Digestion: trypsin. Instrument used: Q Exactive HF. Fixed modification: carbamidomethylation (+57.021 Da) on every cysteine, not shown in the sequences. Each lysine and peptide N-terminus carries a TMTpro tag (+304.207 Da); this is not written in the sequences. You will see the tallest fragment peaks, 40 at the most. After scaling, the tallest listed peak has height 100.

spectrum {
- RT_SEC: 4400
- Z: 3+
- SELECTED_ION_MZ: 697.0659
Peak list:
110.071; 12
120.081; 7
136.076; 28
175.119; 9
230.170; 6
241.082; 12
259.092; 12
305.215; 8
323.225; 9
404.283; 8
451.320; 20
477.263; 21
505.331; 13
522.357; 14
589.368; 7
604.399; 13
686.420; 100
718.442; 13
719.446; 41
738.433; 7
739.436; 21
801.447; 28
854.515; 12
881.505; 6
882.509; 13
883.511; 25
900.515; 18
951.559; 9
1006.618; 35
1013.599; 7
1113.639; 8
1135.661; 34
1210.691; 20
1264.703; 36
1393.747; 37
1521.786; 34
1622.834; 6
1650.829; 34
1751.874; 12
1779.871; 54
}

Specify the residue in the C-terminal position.
Lysine [K].

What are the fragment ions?
136.076 [imm. Y], 451.320 [y1], 522.357 [y2], 718.442 [b4], 604.399 [b3], 505.331 [b2], 404.283 [b1], 305.215 [whole tag], 738.433 [y4], 881.505 [b5]

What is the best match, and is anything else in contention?
VTVNYPPYISEAK (99%)